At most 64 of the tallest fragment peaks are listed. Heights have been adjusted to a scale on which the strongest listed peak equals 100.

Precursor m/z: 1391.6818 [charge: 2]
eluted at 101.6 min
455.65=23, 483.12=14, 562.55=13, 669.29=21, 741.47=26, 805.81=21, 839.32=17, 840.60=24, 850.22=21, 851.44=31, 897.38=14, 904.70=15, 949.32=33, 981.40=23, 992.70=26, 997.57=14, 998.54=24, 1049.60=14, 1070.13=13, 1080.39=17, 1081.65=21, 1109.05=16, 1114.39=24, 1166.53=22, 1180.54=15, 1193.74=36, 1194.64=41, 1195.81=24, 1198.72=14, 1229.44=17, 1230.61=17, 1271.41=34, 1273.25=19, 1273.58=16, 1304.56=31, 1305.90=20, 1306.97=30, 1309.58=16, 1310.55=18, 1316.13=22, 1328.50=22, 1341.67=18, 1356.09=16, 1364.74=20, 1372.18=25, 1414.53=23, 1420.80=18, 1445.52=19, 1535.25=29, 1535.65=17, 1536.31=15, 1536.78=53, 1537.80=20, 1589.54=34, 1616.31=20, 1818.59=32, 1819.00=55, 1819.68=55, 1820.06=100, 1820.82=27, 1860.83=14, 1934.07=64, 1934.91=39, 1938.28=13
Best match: WYSEAAAANPSVDVQPVSAVLGDNPPK, fairly confident
Formula: C124H188N32O41
Precursor error: -4.3 ppm
Intensity explained: 15%
Bonds covered: 8 of 26
Source protein: Arf-GAP domain-containing protein (AB1Y20_007531, A0AB34IXX8)
Neutral mass: 2781.349 Da
Order not shown by the fragments: W1-E4, P10-V12, V14-Q15, P16-V17, S18-A19, V20-K27
Marked peaks: {"839.32": "y8", "997.57": "y10", "1193.74": "y12", "1420.80": "y14", "1535.65": "y15", "1819.00": "y18", "1109.05": "y23^2", "850.22": "b8", "1589.54": "b15", "1229.44": "b12-18"}

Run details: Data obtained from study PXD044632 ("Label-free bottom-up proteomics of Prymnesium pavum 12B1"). Taxonomy: Prymnesium parvum. Recorded for this sample: strain: 12B1; material: lyophilized cell pellet; extract: tryptic peptides (urea/SDS lysate). Enzyme: trypsin. Instrument used: Orbitrap Fusion. Fragmentation used: CID. Expect fragment mass errors of up to 0.5 m/z.